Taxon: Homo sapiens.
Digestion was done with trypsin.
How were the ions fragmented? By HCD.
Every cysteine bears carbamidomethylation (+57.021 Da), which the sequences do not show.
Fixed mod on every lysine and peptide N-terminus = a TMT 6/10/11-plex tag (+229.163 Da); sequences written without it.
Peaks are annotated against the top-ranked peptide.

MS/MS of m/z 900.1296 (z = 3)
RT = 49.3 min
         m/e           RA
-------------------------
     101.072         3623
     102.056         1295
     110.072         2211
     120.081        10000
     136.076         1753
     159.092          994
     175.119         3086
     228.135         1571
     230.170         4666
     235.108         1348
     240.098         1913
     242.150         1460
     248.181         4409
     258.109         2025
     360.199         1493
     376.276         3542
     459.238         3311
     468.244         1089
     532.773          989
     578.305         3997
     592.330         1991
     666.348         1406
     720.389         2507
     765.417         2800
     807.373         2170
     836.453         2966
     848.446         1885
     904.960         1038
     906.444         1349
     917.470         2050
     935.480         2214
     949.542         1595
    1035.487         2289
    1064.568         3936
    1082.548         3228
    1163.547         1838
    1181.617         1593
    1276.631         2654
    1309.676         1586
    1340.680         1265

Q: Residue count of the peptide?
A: 21 amino acid residues.

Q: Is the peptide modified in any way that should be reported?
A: No modification to report.

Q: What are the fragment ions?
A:
175.119  y(1) +R
360.199  y(3) +GQ
578.305  y(5) +FA
807.373  y(7) +ND
906.444  y(8) +V
1035.487  y(9) +E
1163.547  y(10) +Q
1276.631  y(11) +L
592.330  b(3) +FSQ
720.389  b(4) +Q
848.446  b(5) +Q
935.480  b(6) +S
1082.548  b(7) +F
1181.617  b(8) +V
1309.676  b(9) +Q
917.470  b(6)-18
228.135  int VQ
235.108  int SF
240.098  int QE-18
242.150  int QI
258.109  int QE
101.072  immonium Q
102.056  immonium E
120.081  immonium F
230.170  tag ion

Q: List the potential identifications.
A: FSQQQSFVQILQEVNDFAGQR
Estimated probability: 99%

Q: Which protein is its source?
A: Cdc42-interacting protein 4 (TRIP10, Q15642), residues 67 to 87.

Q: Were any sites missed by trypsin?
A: None were missed.